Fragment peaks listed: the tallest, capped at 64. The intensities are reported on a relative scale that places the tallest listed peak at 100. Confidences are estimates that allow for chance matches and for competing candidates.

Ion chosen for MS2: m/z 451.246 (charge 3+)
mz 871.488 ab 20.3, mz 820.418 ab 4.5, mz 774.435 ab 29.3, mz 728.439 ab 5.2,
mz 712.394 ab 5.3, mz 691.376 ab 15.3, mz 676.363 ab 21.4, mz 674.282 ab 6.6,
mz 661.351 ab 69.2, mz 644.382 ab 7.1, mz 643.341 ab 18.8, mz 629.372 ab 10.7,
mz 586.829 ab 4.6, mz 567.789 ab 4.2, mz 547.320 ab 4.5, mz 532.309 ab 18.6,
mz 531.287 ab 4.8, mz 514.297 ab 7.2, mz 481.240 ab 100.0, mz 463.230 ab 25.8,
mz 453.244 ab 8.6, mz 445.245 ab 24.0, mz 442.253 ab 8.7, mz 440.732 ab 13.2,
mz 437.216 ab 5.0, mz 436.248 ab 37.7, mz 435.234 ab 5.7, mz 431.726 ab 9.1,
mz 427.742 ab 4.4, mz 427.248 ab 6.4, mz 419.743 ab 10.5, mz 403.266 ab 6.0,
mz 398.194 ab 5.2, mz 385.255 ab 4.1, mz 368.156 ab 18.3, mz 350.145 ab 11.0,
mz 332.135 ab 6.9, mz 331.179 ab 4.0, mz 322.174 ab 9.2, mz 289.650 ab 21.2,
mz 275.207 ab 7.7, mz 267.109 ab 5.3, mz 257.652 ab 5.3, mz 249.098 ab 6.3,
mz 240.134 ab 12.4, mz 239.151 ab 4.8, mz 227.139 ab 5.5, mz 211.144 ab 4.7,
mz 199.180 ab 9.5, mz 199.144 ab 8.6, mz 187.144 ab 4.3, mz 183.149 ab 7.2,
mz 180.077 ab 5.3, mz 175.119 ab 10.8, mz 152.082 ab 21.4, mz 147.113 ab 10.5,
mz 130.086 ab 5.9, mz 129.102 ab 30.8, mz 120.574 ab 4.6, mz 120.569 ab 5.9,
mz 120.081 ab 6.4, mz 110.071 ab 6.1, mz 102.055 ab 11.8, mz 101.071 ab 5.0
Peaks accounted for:
147.113 y1
275.207 y2
403.266 y3
532.309 y4
661.351 y5
331.179 y5++
774.435 y6
871.488 y7
436.248 y7++
586.829 y10++
180.077 b1
267.109 b2
368.156 b3
481.240 b4
289.650 b5++
691.376 b6
820.418 b7
129.102 y1-H2O
130.086 y1-NH3
385.255 y3-H2O
514.297 y4-H2O
257.652 y4-H2O++
643.341 y5-H2O
322.174 y5-H2O++
249.098 b2-H2O
350.145 b3-H2O
463.230 b4-H2O
152.082 a1
453.244 a4
445.245 precursor-H2O+++
676.363 precursor++
183.149 int LP-CO
211.144 int LP
101.071 immonium Q
102.055 immonium E
110.071 immonium H
Best hit: [Acetyl]-HSTLPLEEQKK (prob. 0.90)
PTMs: acetylation on the N-terminus
Formula: C59H98N16O20
Calculated monoisotopic mass: 1350.7143 Da
Protein match: Condensin complex subunit capg-1 (capg-1, G5EFJ4)
Position in protein: 934-944
Order not shown by the fragments: none

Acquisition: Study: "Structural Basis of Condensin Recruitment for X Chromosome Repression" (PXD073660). Organism(s): Caenorhabditis elegans. Sample details: treatment: BS3 cross-linking; dose: 0.5 mM BS3; extract: in-gel trypsin digest of cross-linked bands. Proteolysis: trypsin. The experiment used Orbitrap Ascend as its mass spectrometer.